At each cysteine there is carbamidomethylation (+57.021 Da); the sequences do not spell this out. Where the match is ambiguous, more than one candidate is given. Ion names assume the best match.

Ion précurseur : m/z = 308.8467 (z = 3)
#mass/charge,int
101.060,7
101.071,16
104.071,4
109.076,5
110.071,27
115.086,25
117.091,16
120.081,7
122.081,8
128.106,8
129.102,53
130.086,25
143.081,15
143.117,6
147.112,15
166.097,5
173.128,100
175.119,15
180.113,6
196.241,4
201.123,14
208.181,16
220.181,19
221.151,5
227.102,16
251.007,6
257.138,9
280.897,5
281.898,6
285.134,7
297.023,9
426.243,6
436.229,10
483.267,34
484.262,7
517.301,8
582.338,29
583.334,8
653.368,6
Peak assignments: 147.112 y1 +K, 426.243 y4 +HAA, 483.267 y5 +G, 582.338 y6 +V, 653.368 y7 +A, 201.123 b2 +TV, 129.102 y1-H2O, 130.086 y1-NH3, 173.128 a2, 115.086 internal AA-CO, 143.081 internal AA, 110.071 imm(H)
Hits:
1. TVAAVGHAAK (confidence 0.99)
Modifications: none; Molecular formula: C40H69N13O12; Calculated monoisotopic mass: 923.5189 Da; Share of listed intensity explained: 60%; Backbone bonds with an ion: 6 of 9; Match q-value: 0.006; Organism: Vibrio cholerae; Measured neutral mass: 923.518 Da; Order not shown by the fragments: T1-V2, H7-A9

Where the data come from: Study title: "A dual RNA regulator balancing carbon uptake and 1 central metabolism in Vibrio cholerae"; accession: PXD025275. The biological source of the sample is Vibrio cholerae O1 biovar El Tor str. N16961. Experimental condition: material: cell lysate immunoprecipitate; genotype: wild type with empty vector control; treatment: anti-FLAG pull-down; medium: LB; time: mid-log phase. The peptides come from proteins digested with trypsin. Mass spectrometer: Q Exactive Plus. Fragmentation method: HCD.